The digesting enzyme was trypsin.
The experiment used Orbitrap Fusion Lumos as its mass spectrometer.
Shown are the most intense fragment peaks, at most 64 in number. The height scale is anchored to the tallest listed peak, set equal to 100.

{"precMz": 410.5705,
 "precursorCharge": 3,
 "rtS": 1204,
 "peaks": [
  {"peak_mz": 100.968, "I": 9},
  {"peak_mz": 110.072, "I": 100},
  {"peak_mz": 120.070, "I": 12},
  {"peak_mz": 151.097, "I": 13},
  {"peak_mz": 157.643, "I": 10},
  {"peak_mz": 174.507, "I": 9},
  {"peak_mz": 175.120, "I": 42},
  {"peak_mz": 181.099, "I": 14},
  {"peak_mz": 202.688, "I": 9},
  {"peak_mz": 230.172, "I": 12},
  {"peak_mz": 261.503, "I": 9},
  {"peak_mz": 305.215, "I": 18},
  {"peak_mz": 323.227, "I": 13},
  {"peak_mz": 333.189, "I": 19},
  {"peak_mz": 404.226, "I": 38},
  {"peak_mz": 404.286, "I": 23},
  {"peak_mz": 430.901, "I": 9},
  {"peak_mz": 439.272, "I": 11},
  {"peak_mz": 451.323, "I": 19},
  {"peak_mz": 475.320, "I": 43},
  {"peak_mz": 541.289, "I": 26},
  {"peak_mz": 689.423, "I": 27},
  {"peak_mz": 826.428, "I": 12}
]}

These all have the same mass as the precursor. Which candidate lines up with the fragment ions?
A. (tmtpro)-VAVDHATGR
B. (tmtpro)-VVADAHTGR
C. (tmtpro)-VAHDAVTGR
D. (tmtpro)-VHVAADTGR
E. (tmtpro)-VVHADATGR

Best fit: A
Matched b and y ions per candidate: 8 for A, 6 for B, 5 for C, 4 for D and 5 for E.

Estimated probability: 0.99
What each peak is: y1 = 175.12, y3 = 333.19, y4 = 404.23, y5 = 541.29, y8 = 826.43, b1 = 404.29, b2 = 475.32, b4 = 689.42, Imm-H = 110.07, intact tag = 305.22